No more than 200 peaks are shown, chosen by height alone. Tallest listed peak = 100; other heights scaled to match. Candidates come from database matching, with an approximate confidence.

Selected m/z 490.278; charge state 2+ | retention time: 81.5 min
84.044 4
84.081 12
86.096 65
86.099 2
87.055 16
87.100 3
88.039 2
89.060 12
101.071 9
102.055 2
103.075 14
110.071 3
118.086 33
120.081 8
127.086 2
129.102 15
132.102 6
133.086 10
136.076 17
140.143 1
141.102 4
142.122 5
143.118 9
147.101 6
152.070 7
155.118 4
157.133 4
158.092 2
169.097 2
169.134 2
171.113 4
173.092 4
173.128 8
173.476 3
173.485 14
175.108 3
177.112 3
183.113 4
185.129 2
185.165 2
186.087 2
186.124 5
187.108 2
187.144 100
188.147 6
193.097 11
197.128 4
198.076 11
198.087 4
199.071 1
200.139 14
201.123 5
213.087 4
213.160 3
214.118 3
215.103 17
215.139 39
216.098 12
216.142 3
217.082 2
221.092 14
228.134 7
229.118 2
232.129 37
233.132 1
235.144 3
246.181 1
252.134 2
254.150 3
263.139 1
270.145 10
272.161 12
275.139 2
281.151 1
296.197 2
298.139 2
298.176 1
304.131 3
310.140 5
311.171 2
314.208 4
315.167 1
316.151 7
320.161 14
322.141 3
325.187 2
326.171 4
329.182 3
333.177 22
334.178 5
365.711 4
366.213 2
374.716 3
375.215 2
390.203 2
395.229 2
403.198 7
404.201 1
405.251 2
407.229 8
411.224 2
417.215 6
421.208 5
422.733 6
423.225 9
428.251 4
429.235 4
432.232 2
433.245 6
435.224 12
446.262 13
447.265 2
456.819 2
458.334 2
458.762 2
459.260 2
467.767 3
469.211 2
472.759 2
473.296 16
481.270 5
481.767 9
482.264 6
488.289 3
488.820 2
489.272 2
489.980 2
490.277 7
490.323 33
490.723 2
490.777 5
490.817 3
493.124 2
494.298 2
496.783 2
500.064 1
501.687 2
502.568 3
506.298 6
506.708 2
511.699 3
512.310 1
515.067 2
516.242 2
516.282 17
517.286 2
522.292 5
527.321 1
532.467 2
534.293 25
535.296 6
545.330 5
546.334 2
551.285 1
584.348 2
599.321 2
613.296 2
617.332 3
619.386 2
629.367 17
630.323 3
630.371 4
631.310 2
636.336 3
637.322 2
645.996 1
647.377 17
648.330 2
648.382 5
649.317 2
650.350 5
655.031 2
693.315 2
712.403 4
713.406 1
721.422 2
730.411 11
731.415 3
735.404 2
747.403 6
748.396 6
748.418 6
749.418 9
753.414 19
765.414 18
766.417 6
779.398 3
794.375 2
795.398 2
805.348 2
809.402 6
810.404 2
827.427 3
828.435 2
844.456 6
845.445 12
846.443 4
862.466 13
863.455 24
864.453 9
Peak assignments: 118.086 = y(1) +V, 232.129 = y(2) +N, 333.177 = y(3) +T, 446.262 = y(4) +L, 545.330 = y(5) +V, 765.414 = y(7) +GY, 215.139 = b(2) +TI, 272.161 = b(3) +G, 435.224 = b(4) +Y, 534.293 = b(5) +V, 647.377 = b(6) +L, 748.418 = b(7) +T, 862.466 = b(8) +N, 214.118 = y(2)-18, 215.103 = y(2)-17, 315.167 = y(3)-18, 316.151 = y(3)-17, 428.251 = y(4)-18, 429.235 = y(4)-17, 527.321 = y(5)-18, 747.403 = y(7)-18, 197.128 = b(2)-18, 254.150 = b(3)-18, 417.215 = b(4)-18, 516.282 = b(5)-18, 629.367 = b(6)-18, 730.411 = b(7)-18, 844.456 = b(8)-18, 845.445 = b(8)-17, 187.144 = a(2), 407.229 = a(4), 506.298 = a(5), 619.386 = a(6), 481.270 = precursor-18(2+), 481.767 = precursor-17(2+), 490.277 = precursor(2+), 143.118 = internal-IG-28, 171.113 = internal-IG, 185.165 = internal-VL-28, 193.097 = internal-GY-28, 198.087 = internal-TN-18, 213.160 = internal-VL, 216.098 = internal-TN, 221.092 = internal-GY, 235.144 = internal-YV-28, 263.139 = internal-YV, 296.197 = internal-VLT-18, 311.171 = internal-LTN-18, 314.208 = internal-VLT, 320.161 = internal-GYV, 329.182 = internal-LTN, 334.178 = internal-IGY, 433.245 = internal-IGYV, 86.096 = immonium L/I, 87.055 = immonium N, 136.076 = immonium Y, 87.100 = immonium L/I isotope, 188.147 = a(2) isotope, 216.142 = b(2) isotope, 233.132 = y(2) isotope, 447.265 = y(4) isotope, 482.264 = precursor-17(2+) isotope, 490.777 = precursor(2+) isotope, 517.286 = b(5)-18 isotope, 535.296 = b(5) isotope, 546.334 = y(5) isotope, 630.371 = b(6)-18 isotope, 648.382 = b(6) isotope, 731.415 = b(7)-18 isotope, 766.417 = y(7) isotope, 846.443 = b(8)-17 isotope
Possible identities: {"TIGYVLTNV": "99%"}
Formula: C45H74N10O14
Matched intensity: 58%
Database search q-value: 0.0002
Organism: Homo sapiens
Measured neutral mass: 978.541 Da
Order taken from the database: T1-I2

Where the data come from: Material from Homo sapiens was analysed. Sample details: run type: fraction series; strain: SK-N-MC expressing HLA-A*02:01; material: cells; health: Ewing sarcoma; treatment: interferon gamma; dose: 100 IU/mL; time: 24 h; extract: HLA class I peptides (bb7.2 immunoprecipitation); fraction: 3. Which protease was used? None; the peptides were measured undigested. Which instrument and fragmentation? Orbitrap Fusion and HCD.